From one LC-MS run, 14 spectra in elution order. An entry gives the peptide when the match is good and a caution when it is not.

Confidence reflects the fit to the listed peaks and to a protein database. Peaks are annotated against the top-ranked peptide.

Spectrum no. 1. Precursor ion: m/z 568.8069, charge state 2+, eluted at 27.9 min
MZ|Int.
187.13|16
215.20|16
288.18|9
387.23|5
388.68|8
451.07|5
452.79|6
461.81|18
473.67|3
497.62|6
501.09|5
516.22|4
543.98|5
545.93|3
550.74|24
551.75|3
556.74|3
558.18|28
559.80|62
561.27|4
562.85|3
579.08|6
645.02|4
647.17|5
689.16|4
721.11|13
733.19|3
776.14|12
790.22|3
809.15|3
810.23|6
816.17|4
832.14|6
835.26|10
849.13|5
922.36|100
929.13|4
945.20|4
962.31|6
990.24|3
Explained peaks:
y2 288.18
y3 387.23
y4 501.09
y5 558.18
y6 721.11
y7 835.26
y8 922.36
y8++ 461.81
b2 215.20
b5 579.08
b8 849.13
b9 962.31
b5-H2O 561.27
b7-NH3 733.19
b8-NH3 832.14
b9-NH3 945.20
a2 187.13
p-H2O++ 559.80
Best candidate: TLSNYGNVIR
Confidence: secure, 99%
Other contenders: none found
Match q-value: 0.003
Observed mass: 1135.599 Da

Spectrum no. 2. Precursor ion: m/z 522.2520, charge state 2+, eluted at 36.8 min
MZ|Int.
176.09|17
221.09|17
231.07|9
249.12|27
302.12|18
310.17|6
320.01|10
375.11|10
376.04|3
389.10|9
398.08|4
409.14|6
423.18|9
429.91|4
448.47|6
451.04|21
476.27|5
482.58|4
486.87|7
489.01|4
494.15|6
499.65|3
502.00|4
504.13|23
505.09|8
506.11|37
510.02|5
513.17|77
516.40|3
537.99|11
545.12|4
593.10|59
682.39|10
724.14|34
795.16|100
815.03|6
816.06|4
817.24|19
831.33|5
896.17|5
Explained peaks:
y3 409.14
y4 506.11
y5 593.10
y6 724.14
y7 795.16
y7++ 398.08
y8 896.17
y8++ 448.47
b2 249.12
b3 320.01
b4 451.04
b5 537.99
y4-NH3 489.01
y7-H2O++ 389.10
b2-H2O 231.07
b3-H2O 302.12
a2 221.09
a5 510.02
p-H2O++ 513.17
Best candidate: FTAMSPSFR
Confidence: probable, 95%
Other contenders: none found
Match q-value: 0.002
Observed mass: 1042.489 Da

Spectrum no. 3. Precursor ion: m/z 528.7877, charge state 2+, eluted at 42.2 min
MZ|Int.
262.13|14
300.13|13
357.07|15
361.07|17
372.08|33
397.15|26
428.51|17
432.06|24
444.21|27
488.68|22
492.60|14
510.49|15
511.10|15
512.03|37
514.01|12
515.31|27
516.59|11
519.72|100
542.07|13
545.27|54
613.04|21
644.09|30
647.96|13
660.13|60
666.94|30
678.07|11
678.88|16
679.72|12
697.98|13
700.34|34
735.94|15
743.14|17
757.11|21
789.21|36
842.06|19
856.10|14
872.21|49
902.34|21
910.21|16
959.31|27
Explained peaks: -
Best candidate: unidentified
Observed mass: 1055.561 Da

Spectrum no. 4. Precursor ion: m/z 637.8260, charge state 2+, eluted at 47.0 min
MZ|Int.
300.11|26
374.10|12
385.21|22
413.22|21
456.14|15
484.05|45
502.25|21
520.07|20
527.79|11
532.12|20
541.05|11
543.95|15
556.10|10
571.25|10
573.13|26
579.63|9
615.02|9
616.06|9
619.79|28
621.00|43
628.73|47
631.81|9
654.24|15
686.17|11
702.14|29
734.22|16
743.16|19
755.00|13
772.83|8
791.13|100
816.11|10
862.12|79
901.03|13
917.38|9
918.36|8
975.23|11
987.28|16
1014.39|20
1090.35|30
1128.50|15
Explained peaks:
y4 520.07
y5 621.00
y6 734.22
y7 791.13
y8 862.12
y9 975.23
y10 1090.35
b3 300.11
b4 413.22
b5 484.05
b6 541.05
b7 654.24
b11 1128.50
a4 385.21
a5 456.14
p-H2O++ 628.73
Best candidate: LADIAGLTDEEK
Confidence: secure, 98%
Other contenders: none found
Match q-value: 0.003
Observed mass: 1273.637 Da

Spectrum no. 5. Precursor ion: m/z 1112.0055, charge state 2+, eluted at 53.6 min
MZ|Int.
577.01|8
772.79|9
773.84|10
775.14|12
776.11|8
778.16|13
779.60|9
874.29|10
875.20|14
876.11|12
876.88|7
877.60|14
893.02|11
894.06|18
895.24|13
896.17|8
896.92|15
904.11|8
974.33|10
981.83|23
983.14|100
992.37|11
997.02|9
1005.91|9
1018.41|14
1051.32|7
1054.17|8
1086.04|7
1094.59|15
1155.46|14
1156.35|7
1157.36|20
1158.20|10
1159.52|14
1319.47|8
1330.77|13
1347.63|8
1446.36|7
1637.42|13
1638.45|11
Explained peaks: -
Best candidate: no confident match
Observed mass: 2221.996 Da

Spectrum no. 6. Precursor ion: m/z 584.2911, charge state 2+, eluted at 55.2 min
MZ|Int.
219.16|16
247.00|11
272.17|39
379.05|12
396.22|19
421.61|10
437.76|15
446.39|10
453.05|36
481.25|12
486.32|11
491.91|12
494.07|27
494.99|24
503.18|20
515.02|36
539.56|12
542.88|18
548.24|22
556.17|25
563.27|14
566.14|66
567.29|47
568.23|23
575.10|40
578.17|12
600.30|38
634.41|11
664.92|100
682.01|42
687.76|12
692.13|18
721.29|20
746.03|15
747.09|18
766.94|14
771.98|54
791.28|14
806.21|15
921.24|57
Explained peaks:
y3 379.05
y5 563.27
y6 634.41
y8 806.21
y9 921.24
b2 247.00
a2 219.16
p-H2O++ 575.10
Best candidate: FVDGDAALGFR
Confidence: uncertain, 55%
Other contenders: none found
Observed mass: 1166.568 Da

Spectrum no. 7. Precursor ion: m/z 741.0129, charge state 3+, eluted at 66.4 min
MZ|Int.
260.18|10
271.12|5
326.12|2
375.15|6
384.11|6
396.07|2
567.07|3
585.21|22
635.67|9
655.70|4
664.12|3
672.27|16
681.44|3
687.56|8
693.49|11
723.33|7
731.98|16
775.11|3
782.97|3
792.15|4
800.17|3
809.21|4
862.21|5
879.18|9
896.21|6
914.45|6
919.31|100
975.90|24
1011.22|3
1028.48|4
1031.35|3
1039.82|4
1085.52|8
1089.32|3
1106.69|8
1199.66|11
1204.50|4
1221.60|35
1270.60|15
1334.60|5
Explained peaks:
y12++ 731.98
y15++ 919.31
y16++ 975.90
b3 271.12
b4 384.11
Best candidate: AAQLPYDVQHADIDYMDQK
Confidence: probable, 85%
Other contenders: none found
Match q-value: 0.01
Protein match: Sucrase-isomaltase, intestinal (Mgam, A0A571BF69)
Observed mass: 2220.017 Da

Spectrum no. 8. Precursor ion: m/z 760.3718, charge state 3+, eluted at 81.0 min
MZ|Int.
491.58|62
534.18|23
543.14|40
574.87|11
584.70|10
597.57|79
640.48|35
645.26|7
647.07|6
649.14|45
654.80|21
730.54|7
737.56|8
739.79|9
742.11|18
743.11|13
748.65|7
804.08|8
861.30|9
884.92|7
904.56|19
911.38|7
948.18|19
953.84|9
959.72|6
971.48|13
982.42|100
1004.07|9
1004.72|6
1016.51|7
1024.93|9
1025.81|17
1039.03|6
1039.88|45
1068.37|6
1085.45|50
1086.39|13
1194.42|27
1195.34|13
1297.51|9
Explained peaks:
y8 982.42
y8++ 491.58
y10 1194.42
y10++ 597.57
y11++ 654.80
y13++ 742.11
y16++ 904.56
b9 971.48
b10 1085.45
b10++ 543.14
b12 1297.51
b12++ 649.14
y18-H2O++ 1039.03
b10-NH3 1068.37
b10-H2O++ 534.18
b12-H2O++ 640.48
b10 M+1 1086.39
y10 M+1 1195.34
Best candidate: ALMRPIDSSNPDPFYADLEK
Confidence: probable, 90%
Other contenders: none found
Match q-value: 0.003
Observed mass: 2278.094 Da

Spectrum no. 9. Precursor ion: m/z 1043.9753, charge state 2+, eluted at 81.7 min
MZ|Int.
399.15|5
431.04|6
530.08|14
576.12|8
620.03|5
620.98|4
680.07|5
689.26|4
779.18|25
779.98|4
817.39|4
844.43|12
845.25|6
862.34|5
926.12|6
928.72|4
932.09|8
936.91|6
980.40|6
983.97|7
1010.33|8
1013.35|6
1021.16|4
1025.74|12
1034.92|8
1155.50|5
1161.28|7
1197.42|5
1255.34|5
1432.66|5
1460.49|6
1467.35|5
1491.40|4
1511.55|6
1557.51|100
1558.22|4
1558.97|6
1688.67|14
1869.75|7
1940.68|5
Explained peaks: -
Best candidate: no confident match
Observed mass: 2085.936 Da

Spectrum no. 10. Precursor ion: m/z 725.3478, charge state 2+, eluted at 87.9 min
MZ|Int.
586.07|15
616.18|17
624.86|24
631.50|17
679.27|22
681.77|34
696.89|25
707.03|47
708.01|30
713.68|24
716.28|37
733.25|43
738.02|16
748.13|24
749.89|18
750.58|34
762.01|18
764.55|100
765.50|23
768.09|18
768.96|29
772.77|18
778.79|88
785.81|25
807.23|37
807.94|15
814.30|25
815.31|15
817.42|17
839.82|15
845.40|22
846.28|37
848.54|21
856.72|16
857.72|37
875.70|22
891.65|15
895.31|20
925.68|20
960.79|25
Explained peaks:
y7 733.25
y8 846.28
b4-H2O 586.07
p-H2O++ 716.28
Best candidate: MC[Nethylmaleimide]MLLTDSAAIR
Confidence: uncertain, 55%
Other contenders: none found
Observed mass: 1448.681 Da

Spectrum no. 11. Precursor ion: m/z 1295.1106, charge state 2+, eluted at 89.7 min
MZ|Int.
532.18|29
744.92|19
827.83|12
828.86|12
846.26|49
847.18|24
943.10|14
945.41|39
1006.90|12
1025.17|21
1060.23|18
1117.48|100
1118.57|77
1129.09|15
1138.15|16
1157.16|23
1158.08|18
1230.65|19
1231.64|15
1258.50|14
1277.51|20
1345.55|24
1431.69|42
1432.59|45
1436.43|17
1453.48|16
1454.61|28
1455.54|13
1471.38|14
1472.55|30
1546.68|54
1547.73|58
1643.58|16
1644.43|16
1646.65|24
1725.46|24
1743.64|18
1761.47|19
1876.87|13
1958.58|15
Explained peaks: -
Best candidate: no peptide assigned
Observed mass: 2588.207 Da

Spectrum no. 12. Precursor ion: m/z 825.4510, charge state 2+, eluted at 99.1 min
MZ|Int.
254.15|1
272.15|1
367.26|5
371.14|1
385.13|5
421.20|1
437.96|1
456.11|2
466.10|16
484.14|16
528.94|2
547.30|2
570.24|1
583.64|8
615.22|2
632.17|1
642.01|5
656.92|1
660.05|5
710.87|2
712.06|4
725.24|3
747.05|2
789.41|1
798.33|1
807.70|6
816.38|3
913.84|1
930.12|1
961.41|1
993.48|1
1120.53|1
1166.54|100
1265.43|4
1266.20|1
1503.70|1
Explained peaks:
y4 570.24
y10 1166.54
y10++ 583.64
y11 1265.43
y13++ 725.24
b4 385.13
b5 484.14
b10 993.48
b14 1503.70
b4-H2O 367.26
b5-H2O 466.10
b7-H2O 660.05
p-H2O++ 816.38
Best candidate: TVALVPPAMISPYYK
Confidence: secure, 98%
Other contenders: none found
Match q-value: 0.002
Observed mass: 1648.887 Da

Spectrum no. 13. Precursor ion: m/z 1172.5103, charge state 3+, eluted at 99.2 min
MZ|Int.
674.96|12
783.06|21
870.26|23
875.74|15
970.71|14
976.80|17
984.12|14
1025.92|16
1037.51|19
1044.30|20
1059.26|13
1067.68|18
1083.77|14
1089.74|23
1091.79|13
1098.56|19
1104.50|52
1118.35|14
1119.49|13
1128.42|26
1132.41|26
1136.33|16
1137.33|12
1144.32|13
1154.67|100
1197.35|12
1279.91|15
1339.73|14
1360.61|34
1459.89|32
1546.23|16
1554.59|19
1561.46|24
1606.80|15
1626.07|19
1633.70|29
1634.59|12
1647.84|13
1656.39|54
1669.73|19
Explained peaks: -
Best candidate: none found
Observed mass: 3514.509 Da

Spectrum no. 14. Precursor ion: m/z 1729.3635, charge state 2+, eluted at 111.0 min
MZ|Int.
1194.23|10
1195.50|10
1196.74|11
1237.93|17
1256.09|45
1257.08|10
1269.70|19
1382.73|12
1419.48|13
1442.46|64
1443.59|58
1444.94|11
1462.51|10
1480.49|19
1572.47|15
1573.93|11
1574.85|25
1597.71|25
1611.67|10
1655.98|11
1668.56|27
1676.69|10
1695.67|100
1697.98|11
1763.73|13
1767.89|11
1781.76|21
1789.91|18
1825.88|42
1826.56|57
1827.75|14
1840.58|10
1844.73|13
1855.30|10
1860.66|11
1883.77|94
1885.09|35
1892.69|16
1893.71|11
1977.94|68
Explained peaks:
y12 1269.70
y13 1382.73
y16 1597.71
y17 1668.56
y18 1781.76
y20 1977.94
b13 1480.49
b15 1676.69
b16 1789.91
b17 1860.66
y11-NH3 1195.50
y18-H2O 1763.73
b13-H2O 1462.51
Best candidate: DLLSEYDFPGDDIPVIAGSALGALNGEPQWVAK
Confidence: uncertain, 60%
Other contenders: none found
Observed mass: 3456.712 Da

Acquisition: Cleavage enzyme: trypsin. Fragmentation: CID; instrument: Orbitrap Fusion Lumos. Fragment tolerance: 0.5 m/z.